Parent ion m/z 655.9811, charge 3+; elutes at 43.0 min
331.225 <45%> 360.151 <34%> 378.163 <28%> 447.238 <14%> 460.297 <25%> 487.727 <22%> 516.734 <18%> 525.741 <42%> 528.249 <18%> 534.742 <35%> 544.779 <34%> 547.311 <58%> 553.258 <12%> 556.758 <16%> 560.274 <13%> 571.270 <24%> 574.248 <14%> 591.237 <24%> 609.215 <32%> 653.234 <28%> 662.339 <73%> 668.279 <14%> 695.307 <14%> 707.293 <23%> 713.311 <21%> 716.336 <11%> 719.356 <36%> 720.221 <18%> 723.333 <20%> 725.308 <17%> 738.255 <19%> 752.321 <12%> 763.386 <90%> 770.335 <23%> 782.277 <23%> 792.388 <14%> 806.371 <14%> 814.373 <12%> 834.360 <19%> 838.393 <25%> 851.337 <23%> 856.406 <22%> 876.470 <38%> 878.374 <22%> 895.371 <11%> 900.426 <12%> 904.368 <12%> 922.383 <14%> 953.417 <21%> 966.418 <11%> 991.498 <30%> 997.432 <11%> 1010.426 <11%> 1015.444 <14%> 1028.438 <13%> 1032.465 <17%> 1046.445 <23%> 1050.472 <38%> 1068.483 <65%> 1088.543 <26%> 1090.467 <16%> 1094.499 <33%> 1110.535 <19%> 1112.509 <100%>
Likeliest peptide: not identified
Neutral mass: 1964.921 Da

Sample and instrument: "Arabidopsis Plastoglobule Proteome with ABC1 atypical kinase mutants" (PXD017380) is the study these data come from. Sampled organism(s): Arabidopsis thaliana. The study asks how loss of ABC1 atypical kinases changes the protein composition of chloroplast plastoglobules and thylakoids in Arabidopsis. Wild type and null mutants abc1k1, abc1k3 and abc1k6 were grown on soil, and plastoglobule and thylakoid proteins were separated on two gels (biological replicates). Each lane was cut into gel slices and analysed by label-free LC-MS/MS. The sample: strain: Col-0; time: 2.5 weeks growth; medium: soil, 16 hour photoperiod. Proteins were proteolysed with trypsin. Data acquired on Q Exactive.